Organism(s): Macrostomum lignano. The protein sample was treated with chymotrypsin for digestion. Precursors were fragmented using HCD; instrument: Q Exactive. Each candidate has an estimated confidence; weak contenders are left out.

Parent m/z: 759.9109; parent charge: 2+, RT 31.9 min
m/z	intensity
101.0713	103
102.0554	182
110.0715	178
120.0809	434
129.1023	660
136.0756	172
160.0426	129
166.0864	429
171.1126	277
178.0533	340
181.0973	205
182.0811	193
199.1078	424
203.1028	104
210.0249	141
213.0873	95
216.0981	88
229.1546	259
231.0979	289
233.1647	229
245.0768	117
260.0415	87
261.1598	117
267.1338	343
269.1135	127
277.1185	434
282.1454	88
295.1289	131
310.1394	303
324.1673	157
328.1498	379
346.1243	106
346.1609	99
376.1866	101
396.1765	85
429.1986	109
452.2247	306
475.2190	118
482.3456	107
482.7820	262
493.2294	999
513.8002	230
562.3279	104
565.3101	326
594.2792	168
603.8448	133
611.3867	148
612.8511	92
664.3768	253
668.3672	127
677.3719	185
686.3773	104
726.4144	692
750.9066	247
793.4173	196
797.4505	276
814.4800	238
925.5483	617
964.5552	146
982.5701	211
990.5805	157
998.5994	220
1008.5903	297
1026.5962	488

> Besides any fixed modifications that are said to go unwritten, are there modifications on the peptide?
None.

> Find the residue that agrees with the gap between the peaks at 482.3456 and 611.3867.
They sit 129.0411 apart, and that matches glutamate (E) (residue mass 129.0426).

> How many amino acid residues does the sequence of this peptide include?
Residue count: 13.

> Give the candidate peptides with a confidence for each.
{"RIVLEDAKTPTEF": 0.99}

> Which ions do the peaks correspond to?
102.0554 (imm(E)), 120.0809 (imm(F)), 166.0864 (y(1)), 171.1126 (internal TP-CO), 181.0973 (internal TP-H2O), 199.1078 (internal TP), 203.1028 (internal TE-CO), 213.0873 (internal TE-H2O), 231.0979 (internal TE), 245.0768 (internal ED), 277.1185 (y(2)-H2O), 295.1289 (y(2)), 310.1394 (internal PTE-H2O), 328.1498 (internal PTE), 396.1765 (y(3)), 429.1986 (internal LEDA), 475.2190 (y(4)-H2O), 482.3456 (b(4)), 493.2294 (y(4)), 513.8002 (b(9)^2+), 562.3279 (b(10)^2+), 594.2792 (y(5)), 603.8448 (b(11)-H2O^2+), 611.3867 (b(5)), 612.8511 (b(11)^2+), 668.3672 (b(12)-H2O^2+), 677.3719 (b(12)^2+), 726.4144 (b(6)), 750.9066 (precursor-H2O^2+), 797.4505 (b(7)), 925.5483 (b(8)), 998.5994 (a(9)), 1008.5903 (b(9)-H2O), 1026.5962 (b(9))

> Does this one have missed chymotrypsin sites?
The enzyme failed to cut after L4, giving a count of 1.

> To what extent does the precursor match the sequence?
A theoretical m/z of 759.9118 puts the error at -1.1 ppm.

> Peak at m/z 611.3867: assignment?
m/z: 611.3867 | Ion: b(5) | Description: the first 5 residues (RIVLE), charge 1+

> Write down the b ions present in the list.
b4, b5, b6, b7, b8, b9, b10, b11 and b12.